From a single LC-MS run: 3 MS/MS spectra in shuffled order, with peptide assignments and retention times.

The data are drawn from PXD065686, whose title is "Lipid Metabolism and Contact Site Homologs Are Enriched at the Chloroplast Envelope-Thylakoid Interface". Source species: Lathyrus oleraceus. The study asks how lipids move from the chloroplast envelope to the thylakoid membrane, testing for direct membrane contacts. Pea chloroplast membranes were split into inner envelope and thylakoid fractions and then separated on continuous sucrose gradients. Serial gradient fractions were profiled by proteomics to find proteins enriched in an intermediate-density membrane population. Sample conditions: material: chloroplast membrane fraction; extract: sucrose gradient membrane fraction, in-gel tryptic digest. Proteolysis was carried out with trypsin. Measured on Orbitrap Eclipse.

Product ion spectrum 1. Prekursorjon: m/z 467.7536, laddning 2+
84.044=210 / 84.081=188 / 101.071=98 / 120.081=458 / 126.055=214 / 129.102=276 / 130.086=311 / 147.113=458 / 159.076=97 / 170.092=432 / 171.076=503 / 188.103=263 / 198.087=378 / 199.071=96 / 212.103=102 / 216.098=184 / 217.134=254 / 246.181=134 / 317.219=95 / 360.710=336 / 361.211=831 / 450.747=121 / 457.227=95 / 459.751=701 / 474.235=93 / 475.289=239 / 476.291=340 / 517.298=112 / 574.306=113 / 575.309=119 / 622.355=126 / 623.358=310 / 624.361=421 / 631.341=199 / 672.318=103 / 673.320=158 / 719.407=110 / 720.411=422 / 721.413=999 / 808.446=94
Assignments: 147.11 (y1 +K), 246.18 (y2 +V), 317.22 (y3 +A), 475.29 (y5 +GT), 622.36 (y6 +F), 719.41 (y7 +P), 216.10 (b2 +QS), 129.10 (y1-H2O), 130.09 (y1-NH3), 198.09 (b2-H2O), 199.07 (b2-NH3), 101.07 (a1), 188.10 (a2), 474.24 (internal-PFGTA), 84.04 (Q-NH3 immonium), 84.08 (K-NH3 immonium), 120.08 (F immonium)
Sequence: QSPFGTAVK
Assignment confidence: very high, 99%
Other contenders: none in contention
RT (min): 27.2

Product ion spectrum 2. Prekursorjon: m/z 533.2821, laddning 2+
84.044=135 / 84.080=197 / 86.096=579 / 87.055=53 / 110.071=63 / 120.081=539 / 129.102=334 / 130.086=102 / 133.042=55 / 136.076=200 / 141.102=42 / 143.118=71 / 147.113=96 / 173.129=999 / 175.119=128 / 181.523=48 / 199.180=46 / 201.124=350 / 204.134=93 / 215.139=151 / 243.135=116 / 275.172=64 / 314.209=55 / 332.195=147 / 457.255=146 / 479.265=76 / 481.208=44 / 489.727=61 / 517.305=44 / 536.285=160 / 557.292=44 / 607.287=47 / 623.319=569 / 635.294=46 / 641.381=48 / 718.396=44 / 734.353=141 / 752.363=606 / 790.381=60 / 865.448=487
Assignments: 147.11 (y1 +K), 204.13 (y2 +G), 275.17 (y3 +A), 332.20 (y4 +G), 479.27 (y5 +F), 536.29 (y6 +G), 623.32 (y7 +S), 752.36 (y8 +E), 865.45 (y9 +I), 201.12 (b2 +SL), 314.21 (b3 +I), 129.10 (y1-H2O), 130.09 (y1-NH3), 734.35 (y8-H2O), 173.13 (a2), 215.14 (internal-IE-CO), 243.14 (internal-IE), 84.04 (E-H2O immonium), 84.08 (K-NH3 immonium), 86.10 (L/I immonium), 120.08 (F immonium)
Sequence: SLIESGFGAGK
Assignment confidence: very high, 99%
Other contenders: none in contention
RT (min): 48.0

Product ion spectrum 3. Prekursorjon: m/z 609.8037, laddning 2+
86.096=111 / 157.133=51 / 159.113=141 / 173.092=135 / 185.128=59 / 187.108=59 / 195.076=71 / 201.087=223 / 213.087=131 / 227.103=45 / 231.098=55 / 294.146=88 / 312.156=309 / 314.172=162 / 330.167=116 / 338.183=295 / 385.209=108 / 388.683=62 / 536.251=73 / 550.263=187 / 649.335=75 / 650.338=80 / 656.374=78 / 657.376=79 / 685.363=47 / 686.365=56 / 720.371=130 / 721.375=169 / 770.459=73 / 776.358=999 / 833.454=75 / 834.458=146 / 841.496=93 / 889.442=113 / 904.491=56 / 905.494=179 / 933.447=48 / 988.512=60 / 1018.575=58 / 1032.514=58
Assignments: 338.18 (y2 +YR), 550.26 (y4 +PD), 776.36 (y6 +PE), 388.68 (y6²⁺), 889.44 (y7 +I), 988.51 (y8 +V), 231.10 (b2 +ET), 330.17 (b3 +V), 213.09 (b2-H2O), 312.16 (b3-H2O), 227.10 (internal-PE), 86.10 (L/I immonium)
Sequence: ETVIPEPDYR
Assignment confidence: very high, 99%
Other contenders: none in contention
Probable co-eluting peptide: AEIALALNQM[Oxidation]K, 2+, precursor 609.33. Ions: 201.09 (b2), 294.15 (y2), 314.17 (b3), 385.21 (b4), 536.25 (y4), 649.34 (y5), 720.37 (y6), 833.45 (y7), 904.49 (y8)
RT (min): 51.0